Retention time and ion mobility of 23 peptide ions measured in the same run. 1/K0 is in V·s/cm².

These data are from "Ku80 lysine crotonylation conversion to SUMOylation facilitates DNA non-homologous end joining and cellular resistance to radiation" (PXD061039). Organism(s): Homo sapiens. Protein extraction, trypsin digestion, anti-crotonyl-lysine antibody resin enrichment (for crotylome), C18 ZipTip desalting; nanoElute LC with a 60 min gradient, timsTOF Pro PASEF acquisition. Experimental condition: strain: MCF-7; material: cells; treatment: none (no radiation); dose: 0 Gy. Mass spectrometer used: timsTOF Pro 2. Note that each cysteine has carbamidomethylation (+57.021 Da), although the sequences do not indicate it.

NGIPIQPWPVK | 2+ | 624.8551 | 49.3 min | 0.910
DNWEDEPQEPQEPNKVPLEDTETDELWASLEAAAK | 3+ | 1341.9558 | 78.9 min | 1.149
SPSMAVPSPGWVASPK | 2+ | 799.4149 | 44.8 min | 1.058
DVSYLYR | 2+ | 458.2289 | 23.0 min | 0.788
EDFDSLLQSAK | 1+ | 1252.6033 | 46.3 min | 1.341
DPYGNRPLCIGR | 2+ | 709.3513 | 18.8 min | 1.009
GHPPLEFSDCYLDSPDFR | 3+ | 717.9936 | 53.6 min | 0.888
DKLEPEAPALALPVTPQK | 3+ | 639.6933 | 49.4 min | 0.833
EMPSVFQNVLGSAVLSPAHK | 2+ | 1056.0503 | 70.9 min | 1.268
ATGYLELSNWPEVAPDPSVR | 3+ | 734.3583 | 68.0 min | 0.914
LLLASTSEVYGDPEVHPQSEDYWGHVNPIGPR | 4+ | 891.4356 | 59.6 min | 1.076
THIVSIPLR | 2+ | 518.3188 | 23.5 min | 0.893
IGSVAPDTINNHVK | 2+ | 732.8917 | 13.4 min | 1.047
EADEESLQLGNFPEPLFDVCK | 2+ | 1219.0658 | 78.8 min | 1.284
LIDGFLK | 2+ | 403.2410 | 41.2 min | 0.760
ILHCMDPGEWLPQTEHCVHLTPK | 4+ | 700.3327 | 47.8 min | 0.989
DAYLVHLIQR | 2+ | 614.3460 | 42.0 min | 0.972
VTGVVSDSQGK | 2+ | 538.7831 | 5.0 min | 0.859
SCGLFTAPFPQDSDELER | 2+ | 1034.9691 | 59.3 min | 1.188
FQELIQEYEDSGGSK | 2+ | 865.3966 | 37.7 min | 1.080
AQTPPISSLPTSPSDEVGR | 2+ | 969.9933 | 38.0 min | 1.155
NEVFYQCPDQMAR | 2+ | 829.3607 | 28.7 min | 1.047
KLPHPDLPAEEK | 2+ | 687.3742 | 12.1 min | 0.987